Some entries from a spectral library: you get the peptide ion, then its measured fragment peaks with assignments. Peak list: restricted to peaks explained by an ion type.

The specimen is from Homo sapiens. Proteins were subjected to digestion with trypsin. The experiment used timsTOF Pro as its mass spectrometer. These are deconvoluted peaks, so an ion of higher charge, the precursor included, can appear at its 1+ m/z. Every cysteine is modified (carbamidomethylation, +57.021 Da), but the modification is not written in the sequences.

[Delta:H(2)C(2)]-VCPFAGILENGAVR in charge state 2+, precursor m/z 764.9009
258.123	10	a2
286.118	6	b2
383.170	3	b3
455.755	2	y9-H2O 2+
502.249	3	a4
516.291	5	y5
530.240	8	b4
599.352	3	int PFAGIL
601.281	5	b5
645.334	4	y6
658.298	4	b6
758.417	19	y7
928.519	39	y9
999.559	28	y10
1146.635	4	y11
1226.676	2	y12-NH3
1243.686	100	y12
Est. probability: 90%

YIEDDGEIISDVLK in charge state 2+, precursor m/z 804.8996
406.194	31	b3
415.220	19	int ISDV
561.325	22	y5
674.412	35	y6
787.493	40	y7
822.309	25	b7
935.392	12	b8
973.567	57	y9
1088.601	48	y10
1203.611	46	y11
1332.655	100	y12
Est. probability: 90%

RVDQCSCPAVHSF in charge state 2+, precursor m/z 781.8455
372.169	5	y3-H2O
390.176	12	y3
489.246	3	y4
647.270	6	b11-NH3 2+
659.299	6	b5
773.346	5	precursor-NH3 2+
906.365	4	b7
1074.445	8	b9
1173.517	25	b10
1310.578	15	b11
1397.609	12	b12
1562.686	100	precursor
Est. probability: 99%